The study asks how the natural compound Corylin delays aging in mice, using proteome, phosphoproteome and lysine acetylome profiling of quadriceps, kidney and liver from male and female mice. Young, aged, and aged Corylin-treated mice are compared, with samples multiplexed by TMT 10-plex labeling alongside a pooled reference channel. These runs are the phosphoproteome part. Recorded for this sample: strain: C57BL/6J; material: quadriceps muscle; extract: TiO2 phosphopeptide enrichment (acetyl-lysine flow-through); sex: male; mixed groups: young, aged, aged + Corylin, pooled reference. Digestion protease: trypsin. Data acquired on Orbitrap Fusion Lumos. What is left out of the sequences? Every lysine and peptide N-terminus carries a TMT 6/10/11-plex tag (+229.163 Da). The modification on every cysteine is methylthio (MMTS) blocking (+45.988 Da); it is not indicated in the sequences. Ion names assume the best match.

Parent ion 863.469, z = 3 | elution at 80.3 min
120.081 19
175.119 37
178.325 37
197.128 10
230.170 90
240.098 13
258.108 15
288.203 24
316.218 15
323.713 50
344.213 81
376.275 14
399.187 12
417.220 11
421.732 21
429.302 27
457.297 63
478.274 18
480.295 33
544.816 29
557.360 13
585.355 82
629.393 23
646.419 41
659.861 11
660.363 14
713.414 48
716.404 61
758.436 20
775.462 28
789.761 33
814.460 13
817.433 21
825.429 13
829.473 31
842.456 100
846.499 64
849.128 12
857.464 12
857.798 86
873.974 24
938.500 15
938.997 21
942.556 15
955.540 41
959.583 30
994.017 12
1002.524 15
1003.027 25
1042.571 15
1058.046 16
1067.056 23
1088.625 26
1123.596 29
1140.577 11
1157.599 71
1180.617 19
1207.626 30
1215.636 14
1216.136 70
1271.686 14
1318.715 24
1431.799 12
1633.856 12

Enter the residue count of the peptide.
Peptide length = 19 residues.

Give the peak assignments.
175.119	y1
646.419	y4
323.713	y4++
775.462	y5
846.499	y6
959.583	y7
480.295	y7++
1088.625	y8
544.816	y8++
1318.715	y10
659.861	y10++
1431.799	y11
716.404	y11++
1633.856	y13
817.433	y13++
873.974	y14++
938.500	y15++
1002.524	y16++
344.213	b1
457.297	b2
585.355	b3
713.414	b4
842.456	b5
955.540	b6
1042.571	b7
1157.599	b8
629.393	y4-NH3
758.436	y5-NH3
829.473	y6-NH3
942.556	y7-NH3
994.017	y16-NH3++
1058.046	y17-NH3++
825.429	b5-NH3
1140.577	b8-NH3
316.218	a1
429.302	a2
557.360	a3
814.460	a5
857.464	parent-H2O+++
857.798	parent-NH3+++
240.098	QE-H2O internal
258.108	QE internal
230.170	tag ion
660.363	y10++ isotope
938.997	y15++ isotope
1003.027	y16++ isotope

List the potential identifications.
1) NLQQEISDLTEQ(+0.98)IAEGGKR - 0.99

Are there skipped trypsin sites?
Cleavage was missed after K18, for a total of 1.

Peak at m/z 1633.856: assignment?
It is y13 at m/z 1633.856: the last 13 residues (SDLTEQIAEGGKR), charge 1+.

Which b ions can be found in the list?
b1, b2, b3, b4, b5, b6, b7 and b8.

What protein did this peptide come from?
Myosin-2 (Myh2, G3UW82), residues 1511 to 1529 (not unique: other genes encoding it, 1).